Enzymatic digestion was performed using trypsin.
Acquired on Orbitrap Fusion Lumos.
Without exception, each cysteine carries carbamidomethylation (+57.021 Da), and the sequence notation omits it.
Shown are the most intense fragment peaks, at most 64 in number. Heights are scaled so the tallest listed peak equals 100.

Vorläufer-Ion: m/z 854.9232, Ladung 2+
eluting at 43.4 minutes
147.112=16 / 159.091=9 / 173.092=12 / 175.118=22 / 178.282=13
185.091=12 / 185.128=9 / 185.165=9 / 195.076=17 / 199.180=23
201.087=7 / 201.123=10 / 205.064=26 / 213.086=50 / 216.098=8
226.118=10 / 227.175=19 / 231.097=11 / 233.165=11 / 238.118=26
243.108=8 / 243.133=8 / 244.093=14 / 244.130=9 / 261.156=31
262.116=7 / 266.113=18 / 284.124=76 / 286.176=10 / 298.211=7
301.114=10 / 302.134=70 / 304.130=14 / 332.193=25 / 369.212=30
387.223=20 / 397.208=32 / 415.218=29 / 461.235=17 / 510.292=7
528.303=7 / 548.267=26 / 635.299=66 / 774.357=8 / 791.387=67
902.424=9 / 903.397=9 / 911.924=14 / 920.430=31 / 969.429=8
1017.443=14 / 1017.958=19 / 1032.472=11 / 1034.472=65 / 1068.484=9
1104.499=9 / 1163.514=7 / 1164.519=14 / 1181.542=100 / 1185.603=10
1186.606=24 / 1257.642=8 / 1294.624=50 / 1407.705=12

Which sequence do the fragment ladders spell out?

In neutral form, the 2+ precursor at m/z 854.9232 has a mass of 1707.832 Da.

y ladder (C-terminus first), start = water + proton (19.018):
y1 147.112: +128.094 = K
y2 261.156: +114.044 = N
y3 332.193: +71.037 = A
y4 461.235: +129.042 = E
y5 548.267: +87.032 = S
y6 635.299: +87.032 = S
y 791.387: +156.088 = a gap, perhaps R, or G + V
y 920.430: +129.043 = E
y 1034.472: +114.042 = N
y 1181.542: +147.070 = F
y 1294.624: +113.082 = L/I
y 1407.705: +113.081 = L/I
From the last y ion to the whole peptide (MH+): 301.13 = a gap that this step does not resolve

Starting from a proton (1.007), the b series reads from the N-terminus:
b2 231.097: +230.090 = a gap, perhaps E + T, or M + V
b3 302.134: +71.037 = A
b4 415.218: +113.084 = L/I
b5 528.303: +113.085 = L/I

These singly charged ions give only part of the sequence: (230.090 Da)ALLFNE(156.088 Da)SSEANK. Mass does not tell L from I, so L stands for either.

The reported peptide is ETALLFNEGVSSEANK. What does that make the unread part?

230.090 Da is ET, whose residues add up to 230.090.
156.088 Da is GV, whose residues add up to 156.090.
Calculated mass 1707.832 Da; observed 1707.832 Da.

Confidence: 99%
Fragment annotation: 147.112 (y1) | 261.156 (y2) | 332.193 (y3) | 461.235 (y4) | 548.267 (y5) | 635.299 (y6) | 791.387 (y8) | 920.430 (y9) | 1034.472 (y10) | 1181.542 (y11) | 1294.624 (y12) | 1407.705 (y13) | 231.097 (b2) | 302.134 (b3) | 415.218 (b4) | 528.303 (b5) | 244.130 (y2-NH3) | 774.357 (y8-NH3) | 902.424 (y9-H2O) | 903.397 (y9-NH3) | 1017.443 (y10-NH3) | 1164.519 (y11-NH3) | 213.086 (b2-H2O) | 284.124 (b3-H2O) | 397.208 (b4-H2O) | 510.292 (b5-H2O) | 387.223 (a4) | 173.092 (internal TA) | 185.128 (internal AL) | 199.180 (internal LL-CO) | 201.087 (internal EA) | 216.098 (internal NE-CO) | 227.175 (internal LL) | 244.093 (internal NE) | 262.116 (internal FN) | 286.176 (internal TAL) | 298.211 (internal ALL) | 301.114 (internal NEG)